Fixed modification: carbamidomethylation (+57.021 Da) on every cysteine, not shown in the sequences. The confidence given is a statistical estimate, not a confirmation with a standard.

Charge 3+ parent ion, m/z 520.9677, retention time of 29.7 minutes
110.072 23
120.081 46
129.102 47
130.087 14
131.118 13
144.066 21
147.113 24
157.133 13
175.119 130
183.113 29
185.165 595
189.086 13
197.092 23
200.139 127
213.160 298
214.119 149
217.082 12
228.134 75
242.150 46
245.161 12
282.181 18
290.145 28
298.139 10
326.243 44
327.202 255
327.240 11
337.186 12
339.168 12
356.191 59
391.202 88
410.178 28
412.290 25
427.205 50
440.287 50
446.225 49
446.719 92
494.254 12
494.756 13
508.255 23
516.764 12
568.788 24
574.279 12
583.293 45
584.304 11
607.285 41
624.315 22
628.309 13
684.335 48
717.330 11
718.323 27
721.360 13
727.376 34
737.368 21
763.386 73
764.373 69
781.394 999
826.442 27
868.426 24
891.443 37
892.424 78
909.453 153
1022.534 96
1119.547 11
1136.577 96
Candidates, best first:
* LVIVNLQPTK[Formyl]HDR: 90%
Theoretical neutral mass: 1559.8784 Da
Matched intensity: 86%
Organism: Homo sapiens
Observed mass: 1559.881 Da
Marked peaks:
175.119,y1
290.145,y2
427.205,y3
583.293,y4
684.335,y5
781.394,y6
391.202,y6++
909.453,y7
1022.534,y8
1136.577,y9
568.788,y9++
213.160,b2
326.243,b3
410.178,y3-NH3
763.386,y6-H2O
764.373,y6-NH3
891.443,y7-H2O
892.424,y7-NH3
446.225,y7-H2O++
446.719,y7-NH3++
1119.547,y9-NH3
185.165,a2
200.139,int NL-CO
214.119,int VN
228.134,int NL
242.150,int LQ
327.202,int IVN
356.191,int NLQ
440.287,int IVNL
607.285,int PTK[Formyl]HD
110.072,imm. H

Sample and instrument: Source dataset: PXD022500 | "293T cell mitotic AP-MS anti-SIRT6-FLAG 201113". In terms of species, the sample is from Homo sapiens. The sample: strain: HEK293T; material: cells; treatment: paclitaxel (mitotic arrest); time: mitosis; medium: DMEM with 10% fetal bovine serum; extract: anti-FLAG immunoprecipitation, in-gel digest. The proteins underwent trypsin digestion. The spectra come from Q Exactive HF, and fragmentation was by HCD.